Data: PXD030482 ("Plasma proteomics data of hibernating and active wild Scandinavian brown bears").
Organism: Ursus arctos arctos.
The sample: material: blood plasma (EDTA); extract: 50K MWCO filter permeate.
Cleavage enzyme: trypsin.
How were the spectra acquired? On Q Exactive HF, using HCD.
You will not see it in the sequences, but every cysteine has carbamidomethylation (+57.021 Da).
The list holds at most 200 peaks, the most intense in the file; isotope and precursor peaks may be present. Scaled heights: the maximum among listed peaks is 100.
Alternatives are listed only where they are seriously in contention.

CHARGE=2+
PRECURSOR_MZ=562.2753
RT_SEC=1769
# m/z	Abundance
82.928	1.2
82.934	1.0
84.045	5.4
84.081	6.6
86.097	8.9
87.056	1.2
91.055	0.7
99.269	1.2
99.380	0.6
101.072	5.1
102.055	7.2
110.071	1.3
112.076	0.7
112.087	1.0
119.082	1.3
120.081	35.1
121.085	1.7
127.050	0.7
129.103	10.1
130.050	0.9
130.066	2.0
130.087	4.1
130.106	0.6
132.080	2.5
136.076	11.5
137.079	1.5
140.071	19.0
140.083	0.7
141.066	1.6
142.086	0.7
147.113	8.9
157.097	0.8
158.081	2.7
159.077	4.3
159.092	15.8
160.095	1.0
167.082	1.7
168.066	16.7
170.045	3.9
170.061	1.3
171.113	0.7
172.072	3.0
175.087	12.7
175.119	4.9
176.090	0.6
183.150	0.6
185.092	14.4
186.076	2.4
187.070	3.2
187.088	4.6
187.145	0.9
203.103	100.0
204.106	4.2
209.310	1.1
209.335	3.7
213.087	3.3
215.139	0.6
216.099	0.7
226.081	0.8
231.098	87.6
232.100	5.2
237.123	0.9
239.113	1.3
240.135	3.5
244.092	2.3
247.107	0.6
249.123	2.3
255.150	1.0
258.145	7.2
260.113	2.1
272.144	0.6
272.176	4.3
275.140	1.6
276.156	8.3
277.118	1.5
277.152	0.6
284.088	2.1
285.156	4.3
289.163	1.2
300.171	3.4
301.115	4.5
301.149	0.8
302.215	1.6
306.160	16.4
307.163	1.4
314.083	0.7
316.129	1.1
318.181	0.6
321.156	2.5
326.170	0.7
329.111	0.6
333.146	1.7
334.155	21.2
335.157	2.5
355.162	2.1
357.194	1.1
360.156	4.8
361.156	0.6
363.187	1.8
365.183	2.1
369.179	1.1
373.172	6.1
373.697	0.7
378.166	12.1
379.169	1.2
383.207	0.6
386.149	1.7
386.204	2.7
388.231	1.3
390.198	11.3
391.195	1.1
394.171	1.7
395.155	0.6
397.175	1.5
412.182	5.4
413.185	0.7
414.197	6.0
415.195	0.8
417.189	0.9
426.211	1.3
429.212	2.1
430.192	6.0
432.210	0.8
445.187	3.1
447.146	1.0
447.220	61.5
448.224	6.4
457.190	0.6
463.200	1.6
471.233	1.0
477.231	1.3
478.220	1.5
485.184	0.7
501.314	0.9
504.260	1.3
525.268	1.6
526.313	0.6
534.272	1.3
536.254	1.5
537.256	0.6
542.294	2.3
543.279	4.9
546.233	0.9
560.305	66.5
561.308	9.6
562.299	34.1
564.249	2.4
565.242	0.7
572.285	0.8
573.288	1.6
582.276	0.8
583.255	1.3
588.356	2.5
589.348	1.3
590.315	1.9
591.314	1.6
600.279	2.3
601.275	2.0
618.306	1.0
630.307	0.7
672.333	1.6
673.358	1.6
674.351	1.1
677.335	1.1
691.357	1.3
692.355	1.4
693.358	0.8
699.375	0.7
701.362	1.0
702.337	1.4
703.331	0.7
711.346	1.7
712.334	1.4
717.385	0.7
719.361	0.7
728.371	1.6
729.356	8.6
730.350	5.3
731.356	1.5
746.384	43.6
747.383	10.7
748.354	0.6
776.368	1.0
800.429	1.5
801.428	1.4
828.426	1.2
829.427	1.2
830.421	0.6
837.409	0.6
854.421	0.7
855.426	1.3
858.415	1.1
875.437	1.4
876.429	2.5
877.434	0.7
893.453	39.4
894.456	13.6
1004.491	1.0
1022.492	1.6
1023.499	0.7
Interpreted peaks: 203.10 = a2 | 231.10 = b2 | 560.31 = y5 | 447.22 = y4 | 746.38 = y6 | 893.45 = y7 | 120.08 = imm. F | 334.16 = int(FW) | 306.16 = int(FW-CO) | 159.09 = imm. W | 894.46 = y7 isotope | 378.17 = b3 | 390.20 = y3 | 747.38 = y6 isotope | 129.10 = y1-H2O | 561.31 = y5 isotope | 147.11 = y1 | 86.10 = imm. L/I | 729.36 = y6-NH3 | 276.16 = y2 | 102.06 = imm. E | 258.15 = y2-H2O | 84.08 = imm. K-NH3 | 448.22 = y4 isotope | 373.17 = y3-NH3 | 430.19 = y4-NH3 | 414.20 = int(LGNE) | 84.05 = imm. E-H2O | 232.10 = b2 isotope | 543.28 = y5-NH3 | 360.16 = b3-H2O | 301.12 = int(GNE) | 285.16 = int(LGN) | 272.18 = int(WL-CO) | 204.11 = a2 isotope | 130.09 = y1-NH3 | 300.17 = int(WL) | 213.09 = b2-H2O | 445.19 = int(EFW-H2O) | 172.07 = int(GN) | 335.16 = int(FW) isotope | 876.43 = y7-NH3 | 564.25 = b4 | 249.12 = int(EF-CO) | 542.29 = y5-H2O | 244.09 = int(NE) | 429.21 = y4-H2O | 365.18 = y6-NH3++ | 121.09 = imm. F isotope | 1022.49 = y8 | 463.20 = int(EFW) | 728.37 = y6-H2O | 277.12 = int(EF) | 536.25 = a4 | 875.44 = y7-H2O | 307.16 = int(FW-CO) isotope | 504.26 = int(FWLG) | 379.17 = b3 isotope | 87.06 = imm. N | 677.34 = b5 | 357.19 = int(WLG) | 471.23 = int(WLGN) | 1004.49 = y8-H2O | 160.10 = imm. W isotope | 546.23 = b4-H2O | 226.08 = int(NE-H2O) | 877.43 = y7-NH3 isotope | 1023.50 = y8 isotope | 171.11 = int(LG) | 216.10 = int(NE-CO) | 373.70 = y6++ | 361.16 = b3-H2O isotope | 272.14 = y5-NH3++ | 537.26 = a4 isotope
Candidate: TEFWLGNEK
Confidence in the match: 99%
Elemental formula: C52H74N12O16 | Precursor error: +1.3 ppm | Neutral mass: 1122.536 Da | Peptide ends: one end was not made by the enzyme | Residues the ladder does not order: none